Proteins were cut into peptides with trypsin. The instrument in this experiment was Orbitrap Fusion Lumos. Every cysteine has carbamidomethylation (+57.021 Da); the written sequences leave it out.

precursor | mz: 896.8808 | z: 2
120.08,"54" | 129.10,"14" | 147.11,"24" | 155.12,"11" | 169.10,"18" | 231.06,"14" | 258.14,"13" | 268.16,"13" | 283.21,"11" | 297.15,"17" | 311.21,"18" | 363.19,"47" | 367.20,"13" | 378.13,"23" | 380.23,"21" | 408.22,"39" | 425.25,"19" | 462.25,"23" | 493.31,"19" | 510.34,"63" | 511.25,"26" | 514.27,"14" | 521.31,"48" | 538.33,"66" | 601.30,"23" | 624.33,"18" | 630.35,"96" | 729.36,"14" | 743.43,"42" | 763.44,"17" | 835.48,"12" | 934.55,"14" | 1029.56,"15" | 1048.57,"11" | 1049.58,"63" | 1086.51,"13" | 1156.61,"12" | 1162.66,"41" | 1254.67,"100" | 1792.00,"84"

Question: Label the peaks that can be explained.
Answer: immonium F at 120.08; y(1)-H2O at 129.10; y(1) at 147.11; b(2) at 231.06; y(3) at 367.20; b(3) at 378.13; y(4) at 514.27; y(5) at 601.30; y(6) at 729.36; y(9) at 1086.51

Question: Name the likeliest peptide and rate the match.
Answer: {"DDFAEEEEVQSFGYK": 0.99}